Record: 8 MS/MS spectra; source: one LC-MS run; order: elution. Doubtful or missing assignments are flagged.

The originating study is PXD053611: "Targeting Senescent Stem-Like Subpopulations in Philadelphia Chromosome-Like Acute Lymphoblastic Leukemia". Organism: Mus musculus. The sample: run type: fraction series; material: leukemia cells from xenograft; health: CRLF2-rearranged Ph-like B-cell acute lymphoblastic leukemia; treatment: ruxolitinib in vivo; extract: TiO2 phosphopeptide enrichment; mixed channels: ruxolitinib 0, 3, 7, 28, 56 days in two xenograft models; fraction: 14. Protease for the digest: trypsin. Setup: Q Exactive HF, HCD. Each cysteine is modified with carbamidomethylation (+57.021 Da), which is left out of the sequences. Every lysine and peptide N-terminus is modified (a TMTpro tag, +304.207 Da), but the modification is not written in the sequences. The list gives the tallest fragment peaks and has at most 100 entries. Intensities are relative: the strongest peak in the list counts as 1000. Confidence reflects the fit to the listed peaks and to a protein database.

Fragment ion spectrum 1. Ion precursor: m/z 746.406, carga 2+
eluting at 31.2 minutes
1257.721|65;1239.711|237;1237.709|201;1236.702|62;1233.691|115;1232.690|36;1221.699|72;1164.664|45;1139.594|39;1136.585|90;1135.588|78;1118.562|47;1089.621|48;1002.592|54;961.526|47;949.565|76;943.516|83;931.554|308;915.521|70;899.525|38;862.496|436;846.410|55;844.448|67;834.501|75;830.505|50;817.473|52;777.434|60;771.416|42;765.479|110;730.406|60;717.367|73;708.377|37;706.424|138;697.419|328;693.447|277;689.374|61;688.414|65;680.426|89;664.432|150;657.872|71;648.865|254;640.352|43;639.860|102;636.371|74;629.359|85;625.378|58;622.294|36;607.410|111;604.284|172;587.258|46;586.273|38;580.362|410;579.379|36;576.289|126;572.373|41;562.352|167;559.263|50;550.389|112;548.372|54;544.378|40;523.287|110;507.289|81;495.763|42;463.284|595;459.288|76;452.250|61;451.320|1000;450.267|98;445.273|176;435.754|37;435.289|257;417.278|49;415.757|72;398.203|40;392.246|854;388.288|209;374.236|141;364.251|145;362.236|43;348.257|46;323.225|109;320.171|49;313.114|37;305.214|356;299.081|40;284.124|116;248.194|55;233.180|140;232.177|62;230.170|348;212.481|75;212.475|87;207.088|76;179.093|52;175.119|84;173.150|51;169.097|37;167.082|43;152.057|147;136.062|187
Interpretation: SAPS(+79.97)TGGVK [very strong, 99%]
Calculated mass: 1490.7991 Da; Stretches of unproven order: P3-S4
Ion assignments: y1 = 451.320 | y2 = 550.389 | y3 = 607.410 | y4 = 664.432 | y5 = 765.479 | b1 = 392.246 | b2 = 463.284 | y5-H2O++ = 374.236 | y6-H3PO4 = 834.501 | y7-H3PO4 = 931.554 | y8-H3PO4 = 1002.592 | b2-H2O = 445.273 | b4-H3PO4 = 629.359 | b5-H3PO4 = 730.406 | b7-H3PO4 = 844.448 | b8-H3PO4 = 943.516 | a1 = 364.251 | a2 = 435.289 | precursor-H3PO4++ = 697.419 | tag ion = 305.214

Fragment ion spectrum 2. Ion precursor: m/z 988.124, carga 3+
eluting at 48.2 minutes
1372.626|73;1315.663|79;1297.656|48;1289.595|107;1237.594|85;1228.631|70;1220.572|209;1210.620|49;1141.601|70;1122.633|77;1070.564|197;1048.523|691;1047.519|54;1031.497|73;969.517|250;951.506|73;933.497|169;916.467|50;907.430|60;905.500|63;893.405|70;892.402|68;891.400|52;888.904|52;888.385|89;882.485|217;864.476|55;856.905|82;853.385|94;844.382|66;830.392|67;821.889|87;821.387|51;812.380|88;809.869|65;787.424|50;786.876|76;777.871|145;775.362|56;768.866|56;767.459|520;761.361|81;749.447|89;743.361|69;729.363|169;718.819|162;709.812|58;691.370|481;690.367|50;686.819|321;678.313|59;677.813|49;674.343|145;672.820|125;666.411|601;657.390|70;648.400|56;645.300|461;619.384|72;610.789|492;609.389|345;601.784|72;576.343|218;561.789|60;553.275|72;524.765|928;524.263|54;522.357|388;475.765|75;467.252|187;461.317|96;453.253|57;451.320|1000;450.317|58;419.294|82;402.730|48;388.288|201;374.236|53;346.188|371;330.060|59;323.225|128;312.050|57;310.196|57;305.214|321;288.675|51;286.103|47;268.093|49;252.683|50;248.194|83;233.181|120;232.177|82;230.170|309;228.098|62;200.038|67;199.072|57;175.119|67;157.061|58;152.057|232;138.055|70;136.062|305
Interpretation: RDDIEDGDS(+79.97)M(+15.99)ISSATSDTGSAK [very strong, 99%]
Calculated mass: 2961.3408 Da; Stretches of unproven order: S9-I11
Ion assignments: y1 = 451.320 | y2 = 522.357 | y3 = 609.389 | y4 = 666.411 | y5 = 767.459 | y6 = 882.485 | y7 = 969.517 | y8 = 1070.564 | y9 = 1141.601 | y10 = 1228.631 | y11 = 1315.663 | b1 = 461.317 | b2 = 576.343 | b2++ = 288.675 | b3 = 691.370 | b3++ = 346.188 | b4++ = 402.730 | b5 = 933.497 | b5++ = 467.252 | b6 = 1048.523 | b6++ = 524.765 | b7++ = 553.275 | b8 = 1220.572 | b8++ = 610.789 | y4-H2O = 648.400 | y5-H2O = 749.447 | y6-H2O = 864.476 | y7-H2O = 951.506 | y10-H2O = 1210.620 | y11-H2O = 1297.656 | b3-NH3 = 674.343 | b4-NH3 = 787.424 | b5-NH3 = 916.467 | b6-NH3 = 1031.497 | b8-H2O++ = 601.784 | b9-H3PO4 = 1289.595 | b9-H3PO4++ = 645.300 | b10-H3PO4++ = 718.819 | b11-H3PO4++ = 775.362 | a5 = 905.500 | tag ion = 305.214

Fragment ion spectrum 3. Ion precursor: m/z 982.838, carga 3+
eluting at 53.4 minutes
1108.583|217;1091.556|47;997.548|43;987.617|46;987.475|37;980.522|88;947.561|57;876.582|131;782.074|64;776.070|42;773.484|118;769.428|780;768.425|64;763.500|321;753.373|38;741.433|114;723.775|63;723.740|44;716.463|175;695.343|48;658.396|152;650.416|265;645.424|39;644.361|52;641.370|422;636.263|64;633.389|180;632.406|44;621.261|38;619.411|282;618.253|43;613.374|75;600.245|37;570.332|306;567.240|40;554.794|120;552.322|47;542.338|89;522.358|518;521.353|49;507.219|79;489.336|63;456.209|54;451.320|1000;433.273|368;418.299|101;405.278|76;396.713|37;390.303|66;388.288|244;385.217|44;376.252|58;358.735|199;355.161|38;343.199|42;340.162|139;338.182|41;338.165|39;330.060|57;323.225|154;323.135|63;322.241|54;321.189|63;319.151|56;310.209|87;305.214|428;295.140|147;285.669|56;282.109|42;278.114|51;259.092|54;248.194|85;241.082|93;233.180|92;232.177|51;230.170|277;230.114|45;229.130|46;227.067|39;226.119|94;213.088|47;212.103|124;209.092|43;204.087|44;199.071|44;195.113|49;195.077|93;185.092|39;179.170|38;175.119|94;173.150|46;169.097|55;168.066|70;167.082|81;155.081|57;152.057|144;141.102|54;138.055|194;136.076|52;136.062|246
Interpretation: QHAQPNQPDS(+79.97)PQETQIIQAK [very strong, 98%]
Calculated mass: 2945.4893 Da; Stretches of unproven order: P5-N6, P8-Q15
Ion assignments: y1 = 451.320 | y2 = 522.358 | y3 = 650.416 | y4 = 763.500 | y5 = 876.582 | b1 = 433.273 | b2 = 570.332 | b2++ = 285.669 | b3 = 641.370 | b3++ = 321.189 | b4 = 769.428 | b4++ = 385.217 | b6 = 980.522 | b7 = 1108.583 | b7++ = 554.794 | y3-H2O = 632.406 | y3-NH3 = 633.389 | y6-NH3 = 987.617 | b2-H2O = 552.322 | b7-NH3 = 1091.556 | b10-H3PO4++ = 695.343 | a1 = 405.278 | a2 = 542.338 | a3 = 613.374 | a4 = 741.433 | PD-CO internal = 185.092 | PN internal = 212.103 | PD internal = 213.088 | QP internal = 226.119 | TQ internal = 230.114 | QPN internal = 340.162 | TQI internal = 343.199 | PQE internal = 355.161 | PQET internal = 456.209 | tag ion = 305.214

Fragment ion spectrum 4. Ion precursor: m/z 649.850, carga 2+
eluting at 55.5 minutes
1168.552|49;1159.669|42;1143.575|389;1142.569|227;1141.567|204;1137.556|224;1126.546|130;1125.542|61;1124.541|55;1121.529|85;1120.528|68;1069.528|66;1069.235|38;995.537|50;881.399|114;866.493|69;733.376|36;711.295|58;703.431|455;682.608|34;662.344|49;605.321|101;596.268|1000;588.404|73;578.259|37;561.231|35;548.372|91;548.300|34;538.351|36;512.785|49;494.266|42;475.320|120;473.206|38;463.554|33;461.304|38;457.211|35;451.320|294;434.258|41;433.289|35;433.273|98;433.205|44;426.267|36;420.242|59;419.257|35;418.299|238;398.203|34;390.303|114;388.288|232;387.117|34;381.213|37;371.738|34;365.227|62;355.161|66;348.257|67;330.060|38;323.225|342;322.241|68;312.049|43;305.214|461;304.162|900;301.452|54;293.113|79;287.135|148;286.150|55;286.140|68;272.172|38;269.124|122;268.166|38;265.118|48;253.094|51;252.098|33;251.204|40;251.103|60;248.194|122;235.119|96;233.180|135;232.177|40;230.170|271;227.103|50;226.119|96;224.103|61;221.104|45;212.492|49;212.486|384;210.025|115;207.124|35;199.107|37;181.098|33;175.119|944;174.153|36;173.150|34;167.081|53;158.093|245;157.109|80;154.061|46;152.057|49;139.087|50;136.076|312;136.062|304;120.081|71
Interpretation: LGLDYEER [very strong, 99%]
Calculated mass: 1297.6839 Da; Stretches of unproven order: none
Ion assignments: y1 = 175.119 | y2 = 304.162 | y3 = 433.205 | y4 = 596.268 | y5 = 711.295 | y7 = 881.399 | b1 = 418.299 | b2 = 475.320 | b3 = 588.404 | b4 = 703.431 | b5 = 866.493 | b6 = 995.537 | y1-H2O = 157.109 | y1-NH3 = 158.093 | y2-H2O = 286.150 | y2-NH3 = 287.135 | y4-H2O = 578.259 | a1 = 390.303 | YE-CO internal = 265.118 | GLD internal = 286.140 | YE internal = 293.113 | immonium Y = 136.076 | tag ion = 305.214

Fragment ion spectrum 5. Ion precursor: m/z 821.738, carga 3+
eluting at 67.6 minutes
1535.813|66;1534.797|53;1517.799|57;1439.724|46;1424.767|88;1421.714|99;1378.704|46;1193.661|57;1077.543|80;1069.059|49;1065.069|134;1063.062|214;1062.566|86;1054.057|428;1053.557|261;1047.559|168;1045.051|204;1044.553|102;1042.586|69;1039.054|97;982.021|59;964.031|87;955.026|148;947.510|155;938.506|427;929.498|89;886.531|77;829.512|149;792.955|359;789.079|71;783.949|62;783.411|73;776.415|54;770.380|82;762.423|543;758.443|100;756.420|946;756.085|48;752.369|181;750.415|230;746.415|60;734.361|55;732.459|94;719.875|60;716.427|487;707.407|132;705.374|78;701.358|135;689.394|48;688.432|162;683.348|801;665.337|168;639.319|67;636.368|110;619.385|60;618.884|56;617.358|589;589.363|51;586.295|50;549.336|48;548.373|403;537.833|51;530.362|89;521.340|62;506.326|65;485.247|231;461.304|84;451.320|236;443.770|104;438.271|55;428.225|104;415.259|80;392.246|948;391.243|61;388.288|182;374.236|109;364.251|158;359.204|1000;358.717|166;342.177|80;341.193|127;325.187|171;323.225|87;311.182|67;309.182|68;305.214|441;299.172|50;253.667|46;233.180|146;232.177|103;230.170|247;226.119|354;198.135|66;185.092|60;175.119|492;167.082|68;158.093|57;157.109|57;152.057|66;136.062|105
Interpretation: SPQVLSSSLGVRS(+79.97)PTGS(+79.97)PSR [weak, 50%]; or SPQVLS(+79.97)SSLGVRSPTGS(+79.97)PSR [very weak, 30%]; or SPQVLSS(+79.97)SLGVRSPTGS(+79.97)PSR [very weak, 10%]; or another sequence or form [very weak, 10%]
Ion assignments for the leading candidate: y1 = 175.119 | y3 = 359.204 | b1 = 392.246 | b3 = 617.358 | b4 = 716.427 | b5 = 829.512 | b12++ = 758.443 | y1-H2O = 157.109 | y1-NH3 = 158.093 | y3-H2O = 341.193 | y3-NH3 = 342.177 | y4-H3PO4 = 428.225 | y5-H3PO4 = 485.247 | y6-H3PO4 = 586.295 | y7-H3PO4 = 683.348 | b13-H3PO4++ = 792.955 | a1 = 364.251 | a2 = 461.304 | a3 = 589.363 | a4 = 688.432 | precursor-H3PO4+++ = 789.079 | PQV internal = 325.187 | PQVL internal = 438.271 | tag ion = 305.214

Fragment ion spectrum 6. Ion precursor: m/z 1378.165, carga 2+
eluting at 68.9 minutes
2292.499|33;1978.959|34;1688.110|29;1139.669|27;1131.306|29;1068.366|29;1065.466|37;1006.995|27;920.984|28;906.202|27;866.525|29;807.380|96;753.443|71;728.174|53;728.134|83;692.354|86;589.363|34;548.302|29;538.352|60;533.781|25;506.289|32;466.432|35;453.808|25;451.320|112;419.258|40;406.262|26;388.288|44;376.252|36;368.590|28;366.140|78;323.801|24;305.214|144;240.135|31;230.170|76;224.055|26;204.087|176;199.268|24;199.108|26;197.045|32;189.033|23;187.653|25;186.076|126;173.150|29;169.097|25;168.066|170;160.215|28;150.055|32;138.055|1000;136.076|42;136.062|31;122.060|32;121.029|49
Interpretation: NSADDEELTNDS(+79.97)LTLSQSK [weak, 50%]; or NSADDEELT(+79.97)NDSLTLSQSK [very weak, 25%]; or NSADDEELTNDSLT(+79.97)LSQSK [very weak, 20%]
Ion assignments for the leading candidate: y1 = 451.320 | y2 = 538.352 | y4 = 753.443 | y5 = 866.525 | b1 = 419.258 | b2 = 506.289 | b4 = 692.354 | b5 = 807.380 | b7 = 1065.466 | tag ion = 305.214

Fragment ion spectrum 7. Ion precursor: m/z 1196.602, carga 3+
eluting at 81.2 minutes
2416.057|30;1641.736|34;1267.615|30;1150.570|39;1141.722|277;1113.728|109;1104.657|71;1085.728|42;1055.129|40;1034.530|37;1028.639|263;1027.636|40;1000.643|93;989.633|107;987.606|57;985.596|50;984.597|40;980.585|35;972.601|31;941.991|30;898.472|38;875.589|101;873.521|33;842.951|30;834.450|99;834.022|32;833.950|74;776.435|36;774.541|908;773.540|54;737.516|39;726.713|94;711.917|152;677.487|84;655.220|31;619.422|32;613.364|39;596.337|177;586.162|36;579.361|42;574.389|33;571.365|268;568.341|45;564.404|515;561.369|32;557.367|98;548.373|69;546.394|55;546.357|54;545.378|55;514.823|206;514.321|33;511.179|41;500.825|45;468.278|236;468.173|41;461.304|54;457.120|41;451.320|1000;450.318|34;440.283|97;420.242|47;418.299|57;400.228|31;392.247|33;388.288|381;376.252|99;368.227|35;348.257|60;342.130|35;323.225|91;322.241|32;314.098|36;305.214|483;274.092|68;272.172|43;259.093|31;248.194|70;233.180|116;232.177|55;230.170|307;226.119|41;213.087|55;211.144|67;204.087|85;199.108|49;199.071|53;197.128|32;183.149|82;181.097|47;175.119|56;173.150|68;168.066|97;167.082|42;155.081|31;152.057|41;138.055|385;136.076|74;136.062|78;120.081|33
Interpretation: YQKLPS(+79.97)DEDESGTEESDNTPLLK [very strong, 99%]
Calculated mass: 3586.7749 Da; Stretches of unproven order: P5-S16
Ion assignments: y1 = 451.320 | y2 = 564.404 | y3 = 677.487 | y4 = 774.541 | y5 = 875.589 | y6 = 989.633 | y7 = 1104.657 | b1 = 468.278 | b2 = 596.337 | b3 = 1028.639 | b3++ = 514.823 | b4 = 1141.722 | b4++ = 571.365 | y2-H2O = 546.394 | y6-NH3 = 972.601 | b7-H3PO4++ = 711.917 | b8-H3PO4++ = 776.435 | b9-H3PO4++ = 833.950 | b10-H3PO4++ = 898.472 | b11-H3PO4++ = 941.991 | a1 = 440.283 | a2 = 568.341 | a3 = 1000.643 | a4 = 1113.728 | TP-H2O internal = 181.097 | LP-CO internal = 183.149 | TP internal = 199.108 | LP internal = 211.144 | EE internal = 259.093 | QK internal = 561.369 | immonium Y = 136.076 | tag ion = 305.214 | b9-H3PO4++ M+1 = 834.450

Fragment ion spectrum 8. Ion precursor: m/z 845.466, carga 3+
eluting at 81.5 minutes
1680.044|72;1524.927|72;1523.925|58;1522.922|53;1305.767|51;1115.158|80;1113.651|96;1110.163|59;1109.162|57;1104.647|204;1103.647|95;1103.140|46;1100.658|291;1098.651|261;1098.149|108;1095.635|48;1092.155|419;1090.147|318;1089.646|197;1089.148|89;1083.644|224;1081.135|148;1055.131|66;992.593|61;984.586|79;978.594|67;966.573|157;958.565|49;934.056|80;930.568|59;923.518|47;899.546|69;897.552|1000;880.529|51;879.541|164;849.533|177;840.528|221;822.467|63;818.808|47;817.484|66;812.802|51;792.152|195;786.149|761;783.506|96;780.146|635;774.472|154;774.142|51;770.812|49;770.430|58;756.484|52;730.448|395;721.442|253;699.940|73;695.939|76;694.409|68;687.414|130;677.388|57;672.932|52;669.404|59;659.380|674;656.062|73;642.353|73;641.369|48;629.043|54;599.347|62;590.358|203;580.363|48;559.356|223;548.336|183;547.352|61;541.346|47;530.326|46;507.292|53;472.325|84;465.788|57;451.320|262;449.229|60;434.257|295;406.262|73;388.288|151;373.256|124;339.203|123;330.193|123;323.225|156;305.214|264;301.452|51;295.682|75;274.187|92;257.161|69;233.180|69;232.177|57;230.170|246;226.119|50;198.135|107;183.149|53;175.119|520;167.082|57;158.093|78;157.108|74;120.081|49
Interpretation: ERS(+79.97)PALKS(+79.97)PLQSVVVR [very strong, 99%]
Calculated mass: 2533.3680 Da; Stretches of unproven order: S3-S8, P9-L10
Ion assignments: y1 = 175.119 | y2 = 274.187 | y3 = 373.256 | y4 = 472.325 | y5 = 559.356 | y6 = 687.414 | y8 = 897.552 | b1 = 434.257 | b2 = 590.358 | b2++ = 295.682 | y1-H2O = 157.108 | y1-NH3 = 158.093 | y2-NH3 = 257.161 | y5-H2O = 541.346 | y6-H2O = 669.404 | y8-H2O = 879.541 | y8-NH3 = 880.529 | y9-H3PO4 = 966.573 | y10-H3PO4++ = 699.940 | y11-H3PO4++ = 756.484 | y13-H3PO4 = 1680.044 | y13-H3PO4++ = 840.528 | b3-H3PO4 = 659.380 | b3-H3PO4++ = 330.193 | b8-H3PO4++ = 770.430 | a1 = 406.262 | precursor-H3PO4+++ = 812.802 | PLQ internal = 339.203 | tag ion = 305.214